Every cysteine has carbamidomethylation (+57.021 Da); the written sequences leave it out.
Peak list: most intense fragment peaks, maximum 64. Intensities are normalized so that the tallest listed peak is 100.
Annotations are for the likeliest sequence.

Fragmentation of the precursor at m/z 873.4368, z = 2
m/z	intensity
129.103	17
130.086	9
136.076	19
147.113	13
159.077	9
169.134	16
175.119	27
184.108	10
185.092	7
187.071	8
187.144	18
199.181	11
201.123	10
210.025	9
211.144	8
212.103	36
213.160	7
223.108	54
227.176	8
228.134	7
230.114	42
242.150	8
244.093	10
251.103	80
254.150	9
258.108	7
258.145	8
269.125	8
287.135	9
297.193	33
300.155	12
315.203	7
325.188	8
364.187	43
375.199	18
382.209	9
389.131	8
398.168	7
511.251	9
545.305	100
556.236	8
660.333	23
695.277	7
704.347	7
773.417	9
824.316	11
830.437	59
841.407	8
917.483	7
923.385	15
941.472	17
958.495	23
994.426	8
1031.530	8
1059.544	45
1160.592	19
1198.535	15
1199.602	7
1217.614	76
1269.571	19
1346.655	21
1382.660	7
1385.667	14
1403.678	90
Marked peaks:
175.12 y(1)
375.20 y(3)
545.31 y(5)
660.33 y(6)
773.42 y(7)
830.44 y(8)
958.50 y(9)
1059.54 y(10)
1160.59 y(11)
1217.61 y(12)
1346.66 y(13)
1403.68 y(14)
230.11 b(3)
287.14 y(2)-17
941.47 y(9)-17
1199.60 y(12)-18
1385.67 y(14)-18
212.10 b(3)-18
325.19 b(4)-18
382.21 b(5)-18
511.25 b(6)-18
159.08 internal GT
187.07 internal GE
242.15 internal GLA
244.09 internal GEG
300.16 internal IGE
What it could be: {"AGTIGEGTTQGLDGLAER": 0.99}
Molecular formula: C71H120N22O29
Calculated monoisotopic mass: 1744.8592 Da
Mass error: -0.1 ppm
Precursor neutral mass: 1744.859 Da

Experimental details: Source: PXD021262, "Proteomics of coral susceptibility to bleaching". Sample conditions: organism: Montipora capitata; material: coral tissue and skeletal matrix. Digest: trypsin. Precursors were fragmented using HCD; instrument: Q Exactive.